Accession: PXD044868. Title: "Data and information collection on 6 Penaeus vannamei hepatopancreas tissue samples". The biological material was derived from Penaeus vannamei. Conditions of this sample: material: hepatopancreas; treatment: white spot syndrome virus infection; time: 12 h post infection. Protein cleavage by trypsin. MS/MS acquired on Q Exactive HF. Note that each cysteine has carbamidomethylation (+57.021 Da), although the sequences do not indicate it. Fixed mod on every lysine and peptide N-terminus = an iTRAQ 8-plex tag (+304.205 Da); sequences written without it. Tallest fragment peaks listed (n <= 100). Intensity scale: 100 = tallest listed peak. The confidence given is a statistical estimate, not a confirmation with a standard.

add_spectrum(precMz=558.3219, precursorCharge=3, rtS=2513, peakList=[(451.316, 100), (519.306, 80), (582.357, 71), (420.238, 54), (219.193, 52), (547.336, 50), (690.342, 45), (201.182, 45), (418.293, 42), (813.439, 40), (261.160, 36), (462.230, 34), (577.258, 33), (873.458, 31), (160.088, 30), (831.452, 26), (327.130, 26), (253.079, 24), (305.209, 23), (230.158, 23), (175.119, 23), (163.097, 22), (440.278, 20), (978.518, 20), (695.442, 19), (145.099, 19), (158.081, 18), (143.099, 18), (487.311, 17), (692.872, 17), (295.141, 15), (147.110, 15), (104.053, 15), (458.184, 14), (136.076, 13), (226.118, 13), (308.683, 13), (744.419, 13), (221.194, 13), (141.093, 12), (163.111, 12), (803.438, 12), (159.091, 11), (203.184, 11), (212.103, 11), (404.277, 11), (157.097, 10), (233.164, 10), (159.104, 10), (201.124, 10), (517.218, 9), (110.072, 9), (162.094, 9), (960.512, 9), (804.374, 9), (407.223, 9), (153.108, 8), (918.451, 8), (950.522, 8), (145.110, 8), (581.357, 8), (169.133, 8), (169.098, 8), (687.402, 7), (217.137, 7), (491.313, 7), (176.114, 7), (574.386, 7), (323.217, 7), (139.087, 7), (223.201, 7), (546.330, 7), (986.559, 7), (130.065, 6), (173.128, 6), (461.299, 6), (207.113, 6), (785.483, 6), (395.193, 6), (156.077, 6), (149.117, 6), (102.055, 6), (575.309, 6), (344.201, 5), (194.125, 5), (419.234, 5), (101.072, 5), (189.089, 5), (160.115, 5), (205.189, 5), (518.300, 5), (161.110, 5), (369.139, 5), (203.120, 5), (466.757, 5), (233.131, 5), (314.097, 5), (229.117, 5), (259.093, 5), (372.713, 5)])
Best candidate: DVPAGSFLMK
Confidence in the match: high, 99%
Modified residues: only the fixed ones | Elemental formula: C62[13C]14H125N17[15N]2O20S | Monoisotopic mass: 1671.9479 Da | Mass error: -2.4 ppm | Cleavages seen: 8 of 9 | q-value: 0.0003 | Source protein: Neuropathy target esterase sws (C7M84_008821, A0A3R7P1E1) | Protein positions: 408-417 | Protein's organism: Penaeus vannamei | Precursor neutral mass: 1671.944 Da | Residues the ladder does not order: P3-A4
Fragment matches:
451.316 y1
582.357 y2
695.442 y3
986.559 y6
420.238 b1
519.306 b2
687.402 b4
744.419 b5
831.452 b6
978.518 b7
813.439 b6-H2O
960.512 b7-H2O
491.313 a2
950.522 a7
226.118 PAG internal
104.053 imm M